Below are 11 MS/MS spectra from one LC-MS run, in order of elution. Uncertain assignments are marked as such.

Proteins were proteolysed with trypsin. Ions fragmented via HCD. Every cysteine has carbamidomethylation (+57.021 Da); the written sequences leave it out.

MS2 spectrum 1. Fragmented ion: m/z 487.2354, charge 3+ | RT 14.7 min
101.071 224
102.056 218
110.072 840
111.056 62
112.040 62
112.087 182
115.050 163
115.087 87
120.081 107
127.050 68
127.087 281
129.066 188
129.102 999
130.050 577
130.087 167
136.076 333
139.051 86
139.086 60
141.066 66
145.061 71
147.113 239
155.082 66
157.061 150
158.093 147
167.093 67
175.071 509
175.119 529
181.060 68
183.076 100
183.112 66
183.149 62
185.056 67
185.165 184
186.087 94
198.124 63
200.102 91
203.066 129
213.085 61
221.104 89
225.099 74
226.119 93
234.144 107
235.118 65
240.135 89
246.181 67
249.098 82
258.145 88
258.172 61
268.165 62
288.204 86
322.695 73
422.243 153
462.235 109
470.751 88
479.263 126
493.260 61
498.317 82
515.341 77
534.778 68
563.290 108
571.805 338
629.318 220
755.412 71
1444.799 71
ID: DSN(+0.98)GQNAQEALRR
Confidence: fairly high, 90%
Not ruled out: none
Elemental formula: C56H94N22O24 | Share of listed intensity explained: 34% | Backbone bonds with an ion: 7 of 12 | Neutral mass: 1458.684 Da | Order not shown by the fragments: D1-S2, G4-Q5, A7-Q8, A10-R12
Labelled peaks:
  175.119 y1
  175.071 a2
  571.805 y10^2
  101.071 Imm-Q
  629.318 y11^2
  102.056 Imm-E
  112.087 Imm-R-NH3
  422.243 y7^2
  158.093 y1-NH3
  203.066 b2
  479.263 y8^2
  563.290 y10-NH3^2
  470.751 y8-NH3^2
  498.317 y4-NH3
  515.341 y4
  322.695 y5^2
  755.412 y6-NH3
  534.778 y9-NH3^2
  185.056 b2-H2O
  258.172 y4^2

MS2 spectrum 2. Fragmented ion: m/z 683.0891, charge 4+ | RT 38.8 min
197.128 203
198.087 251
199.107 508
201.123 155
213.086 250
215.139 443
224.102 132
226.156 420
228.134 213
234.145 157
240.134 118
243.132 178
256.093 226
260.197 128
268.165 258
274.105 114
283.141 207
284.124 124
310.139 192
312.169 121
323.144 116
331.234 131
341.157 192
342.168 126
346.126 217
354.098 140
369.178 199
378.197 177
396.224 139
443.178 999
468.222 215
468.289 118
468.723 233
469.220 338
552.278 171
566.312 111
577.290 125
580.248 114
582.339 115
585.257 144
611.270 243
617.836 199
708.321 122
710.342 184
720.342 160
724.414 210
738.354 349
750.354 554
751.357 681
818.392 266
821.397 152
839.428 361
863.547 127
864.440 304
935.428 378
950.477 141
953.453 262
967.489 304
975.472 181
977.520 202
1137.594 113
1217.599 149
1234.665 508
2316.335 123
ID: DGPKPGWQSVPTEDPAVQDAANHAIK with an M+1 precursor
Confidence: fairly high, 90%
Not ruled out: none
Elemental formula: C119H182N34O40 | Share of listed intensity explained: 45% | Backbone bonds with an ion: 12 of 25 | Neutral mass: 2728.327 Da (M+1 peak) | Order not shown by the fragments: D1-G6, Q8-S9, V10-D14, A16-V17, I25-K26
Labelled peaks:
  443.178 internal-PTED
  1234.665 y12
  935.428 b9-H2O
  839.428 y8
  738.354 b7
  469.220 internal-PGWQ
  967.489 y9
  953.453 b9
  268.165 internal-PAV
  611.270 internal-PTEDPA
  468.723 b9-NH3^2
  346.126 internal-TED
  468.222 b9-H2O^2
  724.414 y7
  617.836 y12^2
  552.278 b6
  720.342 b7-H2O
  950.477 y9-NH3
  396.224 internal-PAVQ
  331.234 y3
  260.197 y2
  284.124 internal-DPA
  468.289 y4
  323.144 internal-ANH
  582.339 y5
  1137.594 y11
  566.312 internal-PKPGW

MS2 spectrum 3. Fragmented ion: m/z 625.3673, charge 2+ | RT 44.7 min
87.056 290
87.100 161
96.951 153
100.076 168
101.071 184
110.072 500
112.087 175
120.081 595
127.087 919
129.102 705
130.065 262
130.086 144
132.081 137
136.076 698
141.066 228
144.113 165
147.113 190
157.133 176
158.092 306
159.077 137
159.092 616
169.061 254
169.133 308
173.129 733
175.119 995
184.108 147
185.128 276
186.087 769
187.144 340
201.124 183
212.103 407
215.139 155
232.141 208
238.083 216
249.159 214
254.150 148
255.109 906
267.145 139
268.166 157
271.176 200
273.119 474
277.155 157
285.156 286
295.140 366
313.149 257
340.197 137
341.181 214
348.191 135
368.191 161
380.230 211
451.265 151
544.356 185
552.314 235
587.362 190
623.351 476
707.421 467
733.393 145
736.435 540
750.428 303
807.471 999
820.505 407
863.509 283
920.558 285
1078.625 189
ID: K(+43.01)GTIALATYLR
Confidence: low, 55%
Not ruled out: (+43.01)-KGTIALATYLR - very low, 30%
The fragments leave the site open.
Neutral mass: 1248.720 Da
Labelled peaks, assuming the first:
  807.471 y7
  175.119 y1
  136.076 Imm-Y
  736.435 y6
  623.351 y5
  212.103 b2-NH3
  158.092 y1-NH3
  920.558 y8
  313.149 b3-NH3
  552.314 y4
  271.176 y2-NH3
  1078.625 y10
  112.087 Imm-R-NH3
  144.113 a1
  451.265 y3

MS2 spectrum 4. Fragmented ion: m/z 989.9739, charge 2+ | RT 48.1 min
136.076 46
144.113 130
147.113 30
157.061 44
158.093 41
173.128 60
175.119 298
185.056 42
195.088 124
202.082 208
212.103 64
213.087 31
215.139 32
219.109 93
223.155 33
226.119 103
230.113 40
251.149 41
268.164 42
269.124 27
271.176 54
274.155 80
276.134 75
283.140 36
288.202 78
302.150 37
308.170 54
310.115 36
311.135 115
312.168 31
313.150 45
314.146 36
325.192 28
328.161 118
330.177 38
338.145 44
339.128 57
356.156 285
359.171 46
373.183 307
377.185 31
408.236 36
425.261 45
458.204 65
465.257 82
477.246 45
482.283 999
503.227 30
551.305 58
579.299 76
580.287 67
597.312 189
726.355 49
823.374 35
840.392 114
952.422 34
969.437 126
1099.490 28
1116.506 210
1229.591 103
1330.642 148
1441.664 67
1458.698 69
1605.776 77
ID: SNRFQTLYENEN(+0.98)GHIR
Confidence: high, 99%
Not ruled out: none
Elemental formula: C84H127N27O29 | Share of listed intensity explained: 51% | Backbone bonds with an ion: 9 of 15 | Neutral mass: 1977.933 Da | Order not shown by the fragments: S1-N2, R3-Y8
Labelled peaks:
  482.283 y4
  175.119 y1
  202.082 b2
  597.312 y5
  969.437 y8
  195.088 internal-GH
  840.392 y7
  465.257 y4-NH3
  288.202 y2
  276.134 internal-FQ
  580.287 y5-NH3
  212.103 internal-QT-H2O
  308.170 internal-GHI
  271.176 y2-NH3
  726.355 y6
  136.076 Imm-Y
  425.261 y3
  185.056 b2-NH3
  158.093 y1-NH3
  251.149 internal-HI
  230.113 internal-QT
  408.236 y3-NH3
  310.115 internal-N(+0.98)GH
  823.374 y7-NH3
  223.155 internal-HI-CO
  215.139 internal-TL

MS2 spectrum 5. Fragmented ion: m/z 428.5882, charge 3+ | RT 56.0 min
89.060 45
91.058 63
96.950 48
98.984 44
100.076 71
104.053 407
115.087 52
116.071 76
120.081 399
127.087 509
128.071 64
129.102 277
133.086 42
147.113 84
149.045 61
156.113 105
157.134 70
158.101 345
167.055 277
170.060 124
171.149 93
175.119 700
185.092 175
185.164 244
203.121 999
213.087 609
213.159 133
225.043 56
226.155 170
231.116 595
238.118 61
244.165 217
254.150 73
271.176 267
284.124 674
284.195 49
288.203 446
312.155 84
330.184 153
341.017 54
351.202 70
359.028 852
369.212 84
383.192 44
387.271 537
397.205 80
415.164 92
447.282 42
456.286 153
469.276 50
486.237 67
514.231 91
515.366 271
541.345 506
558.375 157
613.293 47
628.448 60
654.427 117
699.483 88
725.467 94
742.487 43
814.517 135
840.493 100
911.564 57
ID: unidentified
Neutral mass: 1282.743 Da

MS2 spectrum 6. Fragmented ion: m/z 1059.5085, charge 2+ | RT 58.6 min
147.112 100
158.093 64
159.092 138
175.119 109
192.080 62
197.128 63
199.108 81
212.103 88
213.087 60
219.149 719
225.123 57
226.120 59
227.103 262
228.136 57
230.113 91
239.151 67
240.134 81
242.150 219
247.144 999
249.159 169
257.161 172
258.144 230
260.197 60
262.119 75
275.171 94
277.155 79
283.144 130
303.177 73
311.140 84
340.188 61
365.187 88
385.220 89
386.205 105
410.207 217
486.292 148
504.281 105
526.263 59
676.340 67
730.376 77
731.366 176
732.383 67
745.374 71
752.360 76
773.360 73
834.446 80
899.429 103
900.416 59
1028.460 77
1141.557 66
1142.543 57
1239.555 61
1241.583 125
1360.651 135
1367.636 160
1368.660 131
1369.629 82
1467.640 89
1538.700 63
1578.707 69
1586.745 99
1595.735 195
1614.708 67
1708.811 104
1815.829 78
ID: VFYLGGNPEIEFPETQQK with a sodium ion in place of a proton (+21.982 Da); the site is not settled
Confidence: fairly high, 90%
Not ruled out: none
Neutral mass: 2117.002 Da
Labelled peaks:
  247.144 b2
  219.149 a2
  227.103 internal-PE
  258.144 y2-NH3
  410.207 b3
  1595.735 y14
  257.161 y2-H2O
  249.159 internal-YL-CO
  1367.636 y11
  283.144 internal-FY-CO
  386.205 y3-NH3
  504.281 y4
  1708.811 y15
  899.429 y7
  147.112 y1
  275.171 y2
  230.113 internal-TQ
  385.220 y3-H2O
  212.103 internal-NP
  311.140 internal-FY
  199.108 internal-PE-CO
  277.155 internal-YL
  1028.460 y8
  752.360 y6
  1578.707 y14-NH3
  1141.557 y9
  1538.700 y13
  340.188 internal-PEI
  228.136 internal-LGG

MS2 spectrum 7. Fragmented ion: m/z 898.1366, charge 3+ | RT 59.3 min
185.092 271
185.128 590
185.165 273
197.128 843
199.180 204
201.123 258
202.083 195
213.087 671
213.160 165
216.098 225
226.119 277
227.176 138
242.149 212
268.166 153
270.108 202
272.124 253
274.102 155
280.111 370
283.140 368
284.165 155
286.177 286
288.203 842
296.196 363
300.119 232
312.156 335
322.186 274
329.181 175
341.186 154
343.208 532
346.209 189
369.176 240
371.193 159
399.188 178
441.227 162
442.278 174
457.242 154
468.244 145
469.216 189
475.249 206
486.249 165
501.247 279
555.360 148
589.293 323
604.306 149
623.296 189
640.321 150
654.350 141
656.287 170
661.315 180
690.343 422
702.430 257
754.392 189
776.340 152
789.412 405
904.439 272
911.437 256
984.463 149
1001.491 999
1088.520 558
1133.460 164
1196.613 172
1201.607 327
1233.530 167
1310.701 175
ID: no peptide assigned
Neutral mass: 2691.388 Da

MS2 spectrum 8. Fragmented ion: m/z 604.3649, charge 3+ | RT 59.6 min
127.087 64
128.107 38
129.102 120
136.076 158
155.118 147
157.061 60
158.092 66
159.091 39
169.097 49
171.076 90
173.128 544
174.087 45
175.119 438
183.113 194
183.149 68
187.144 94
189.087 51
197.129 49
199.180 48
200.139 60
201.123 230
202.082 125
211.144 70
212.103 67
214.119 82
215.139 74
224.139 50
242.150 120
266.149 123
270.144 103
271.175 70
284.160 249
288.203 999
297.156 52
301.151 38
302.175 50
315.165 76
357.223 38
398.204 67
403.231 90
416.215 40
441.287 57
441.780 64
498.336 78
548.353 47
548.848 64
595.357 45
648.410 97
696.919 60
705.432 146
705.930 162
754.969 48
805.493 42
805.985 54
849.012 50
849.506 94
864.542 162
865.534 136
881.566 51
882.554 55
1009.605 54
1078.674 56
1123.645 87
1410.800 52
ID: ISTVNSLTLPILRNLR with an M+1 precursor
Confidence: low, 55%
Not ruled out: ISTVNSLTLPILRN(+0.98)LR - very low, 20%; ISTVN(+0.98)SLTLPILRNLR - very low, 10%
Neutral mass: 1810.073 Da (M+1 peak)
Labelled peaks, assuming the first:
  288.203 y2
  173.128 a2
  175.119 y1
  284.160 b3-H2O
  201.123 b2
  183.113 b2-H2O
  705.930 y12^2 M+1
  864.542 y7-NH3
  705.432 y12^2
  202.082 internal-NS
  648.410 y11^2
  187.144 internal-LT-CO
  849.506 y15^2 M+1
  171.076 internal-ST-H2O
  214.119 internal-VN
  315.165 internal-TVN
  215.139 internal-LT
  211.144 internal-LP
  271.175 y2-NH3
  183.149 internal-LP-CO
  158.092 y1-NH3
  696.919 y12-NH3^2
  441.287 y7^2
  1078.674 y9-NH3
  297.156 internal-TVN-H2O
  189.087 internal-ST
  881.566 y7
  849.012 y15^2
  197.129 internal-LT-H2O
  754.969 y13^2
  548.353 y9^2
  174.087 internal-NS-CO
  805.493 y14^2
  416.215 internal-NSLT
  301.151 internal-VNS

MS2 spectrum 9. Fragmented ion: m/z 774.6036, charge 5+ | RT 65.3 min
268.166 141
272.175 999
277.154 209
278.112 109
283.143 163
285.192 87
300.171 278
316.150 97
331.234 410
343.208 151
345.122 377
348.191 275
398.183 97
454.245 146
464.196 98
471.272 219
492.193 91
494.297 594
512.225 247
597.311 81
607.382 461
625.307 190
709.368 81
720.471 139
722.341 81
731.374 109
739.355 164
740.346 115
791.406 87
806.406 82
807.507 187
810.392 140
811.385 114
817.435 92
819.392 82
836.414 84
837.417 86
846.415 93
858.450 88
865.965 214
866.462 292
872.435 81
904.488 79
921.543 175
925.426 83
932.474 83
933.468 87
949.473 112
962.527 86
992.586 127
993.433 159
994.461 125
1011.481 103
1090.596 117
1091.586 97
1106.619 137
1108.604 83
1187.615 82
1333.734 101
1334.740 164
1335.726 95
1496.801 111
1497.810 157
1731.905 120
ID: WLK(+43.01)LSAEHGSLHKNTM(+15.99)FVPHYNLNANSIIYALK
Confidence: low, 40%
Not ruled out: none
Neutral mass: 3867.982 Da
Labelled peaks:
  272.175 a2
  494.297 y4
  607.382 y5
  331.234 y3
  866.462 y15^2 M+1
  300.171 b2
  348.191 internal-IYA
  512.225 internal-PHYN
  471.272 b3
  865.965 y15^2
  277.154 internal-IY
  625.307 internal-PHYNL
  807.507 y7
  921.543 y8
  1334.740 y12 M+1
  739.355 internal-PHYNLN
  1497.810 y13 M+1
  454.245 b3-NH3
  720.471 y6
  1106.619 y10
  992.586 y9
  1496.801 y13
  278.112 internal-YN
  1333.734 y12
  398.183 internal-PHY
  817.435 y14^2
  285.192 internal-LK(+43.01)

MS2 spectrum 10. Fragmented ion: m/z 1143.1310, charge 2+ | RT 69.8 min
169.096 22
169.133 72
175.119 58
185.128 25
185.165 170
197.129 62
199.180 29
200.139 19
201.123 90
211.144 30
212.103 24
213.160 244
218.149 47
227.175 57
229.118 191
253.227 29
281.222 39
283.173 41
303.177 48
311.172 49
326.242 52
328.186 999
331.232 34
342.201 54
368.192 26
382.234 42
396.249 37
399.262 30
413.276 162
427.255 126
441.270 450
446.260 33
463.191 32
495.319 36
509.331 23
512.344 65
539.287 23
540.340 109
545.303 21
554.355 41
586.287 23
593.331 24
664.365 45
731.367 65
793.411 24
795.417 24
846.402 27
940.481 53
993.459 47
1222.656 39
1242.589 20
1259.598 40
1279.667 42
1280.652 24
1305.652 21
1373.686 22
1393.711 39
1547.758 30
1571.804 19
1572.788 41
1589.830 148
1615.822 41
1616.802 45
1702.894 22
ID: none found
Neutral mass: 2284.247 Da

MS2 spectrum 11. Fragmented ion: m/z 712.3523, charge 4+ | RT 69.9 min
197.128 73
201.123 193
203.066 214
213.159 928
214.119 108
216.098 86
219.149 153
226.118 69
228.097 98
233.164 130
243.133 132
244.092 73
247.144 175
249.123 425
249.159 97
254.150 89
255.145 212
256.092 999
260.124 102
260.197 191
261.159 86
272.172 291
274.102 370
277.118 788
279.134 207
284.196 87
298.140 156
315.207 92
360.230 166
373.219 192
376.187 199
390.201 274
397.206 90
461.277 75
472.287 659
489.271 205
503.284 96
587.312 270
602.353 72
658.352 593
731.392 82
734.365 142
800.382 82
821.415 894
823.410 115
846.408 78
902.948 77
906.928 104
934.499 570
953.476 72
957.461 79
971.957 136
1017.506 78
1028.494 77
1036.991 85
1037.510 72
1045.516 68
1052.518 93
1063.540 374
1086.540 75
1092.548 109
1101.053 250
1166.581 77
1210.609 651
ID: DSAISATPAEVLGHVFGLSPQEVNELK with a calcium ion in place of two protons (+37.947 Da); the site is not settled
Confidence: low, 40%
Not ruled out: none
Neutral mass: 2845.380 Da
Labelled peaks:
  256.092 b3-H2O
  274.102 b3
  1101.053 y20^2
  203.066 b2
  260.197 y2
  734.365 y20^3
  1092.548 y20-NH3^2
  503.284 y4
  1052.518 y19^2
  846.408 y15^2
  902.948 y16^2
  602.353 y5